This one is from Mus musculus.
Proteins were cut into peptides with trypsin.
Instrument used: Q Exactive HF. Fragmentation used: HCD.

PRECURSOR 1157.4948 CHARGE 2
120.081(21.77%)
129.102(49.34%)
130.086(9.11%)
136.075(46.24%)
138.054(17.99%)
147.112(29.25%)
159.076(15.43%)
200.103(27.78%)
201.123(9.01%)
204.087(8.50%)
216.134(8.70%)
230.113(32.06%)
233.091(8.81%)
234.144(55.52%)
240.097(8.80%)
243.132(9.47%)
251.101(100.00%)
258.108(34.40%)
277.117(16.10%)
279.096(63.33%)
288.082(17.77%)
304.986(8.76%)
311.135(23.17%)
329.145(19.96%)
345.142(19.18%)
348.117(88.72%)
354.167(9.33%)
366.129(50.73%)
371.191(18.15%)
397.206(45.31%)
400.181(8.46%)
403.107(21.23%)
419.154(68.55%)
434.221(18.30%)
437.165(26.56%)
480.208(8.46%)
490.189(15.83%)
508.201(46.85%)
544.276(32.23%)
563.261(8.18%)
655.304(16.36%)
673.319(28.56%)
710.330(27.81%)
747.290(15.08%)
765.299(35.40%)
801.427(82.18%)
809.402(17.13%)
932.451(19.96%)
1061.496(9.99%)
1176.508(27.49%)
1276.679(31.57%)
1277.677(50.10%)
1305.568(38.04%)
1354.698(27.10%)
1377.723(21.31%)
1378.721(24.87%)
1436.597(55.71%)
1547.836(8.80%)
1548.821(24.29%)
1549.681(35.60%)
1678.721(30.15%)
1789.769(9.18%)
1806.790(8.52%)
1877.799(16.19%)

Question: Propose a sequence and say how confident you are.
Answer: DYSAAQELMEDEMKEFYSK - 99%

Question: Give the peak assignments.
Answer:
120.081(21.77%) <imm(F)>
129.102(49.34%) <y1-H2O>
130.086(9.11%) <y1-NH3>
136.075(46.24%) <imm(Y)>
138.054(17.99%) <unassigned>
147.112(29.25%) <y1>
159.076(15.43%) <int(SA)>
200.103(27.78%) <int(AQ)>
201.123(9.01%) <unassigned>
204.087(8.50%) <unassigned>
216.134(8.70%) <y2-H2O>
230.113(32.06%) <int(SAA)>
233.091(8.81%) <unassigned>
234.144(55.52%) <y2>
240.097(8.80%) <int(QE-H2O)>
243.132(9.47%) <int(EL)>
251.101(100.00%) <a2>
258.108(34.40%) <int(QE)>
277.117(16.10%) <int(EF)>
279.096(63.33%) <b2>
288.082(17.77%) <unassigned>
304.986(8.76%) <unassigned>
311.135(23.17%) <int(AQE-H2O)>
329.145(19.96%) <int(AQE)>
345.142(19.18%) <unassigned>
348.117(88.72%) <b3-H2O>
354.167(9.33%) <unassigned>
366.129(50.73%) <b3>
371.191(18.15%) <int(QEL)>
397.206(45.31%) <y3>
400.181(8.46%) <int(AAQE)>
403.107(21.23%) <unassigned>
419.154(68.55%) <b4-H2O>
434.221(18.30%) <unassigned>
437.165(26.56%) <b4>
480.208(8.46%) <a5>
490.189(15.83%) <b5-H2O>
508.201(46.85%) <b5>
544.276(32.23%) <y4>
563.261(8.18%) <unassigned>
655.304(16.36%) <y5-H2O>
673.319(28.56%) <y5>
710.330(27.81%) <unassigned>
747.290(15.08%) <b7-H2O>
765.299(35.40%) <b7>
801.427(82.18%) <unassigned>
809.402(17.13%) <unassigned>
932.451(19.96%) <y7>
1061.496(9.99%) <y8>
1176.508(27.49%) <y9>
1276.679(31.57%) <unassigned>
1277.677(50.10%) <unassigned>
1305.568(38.04%) <y10>
1354.698(27.10%) <unassigned>
1377.723(21.31%) <unassigned>
1378.721(24.87%) <unassigned>
1436.597(55.71%) <y11>
1547.836(8.80%) <unassigned>
1548.821(24.29%) <unassigned>
1549.681(35.60%) <y12>
1678.721(30.15%) <y13>
1789.769(9.18%) <y14-NH3>
1806.790(8.52%) <y14>
1877.799(16.19%) <y15>

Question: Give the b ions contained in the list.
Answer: b2, b3, b4, b5 and b7.

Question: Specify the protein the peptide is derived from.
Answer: Tudor domain-containing protein 7 (Tdrd7, Q8K1H1), residues 474 to 492.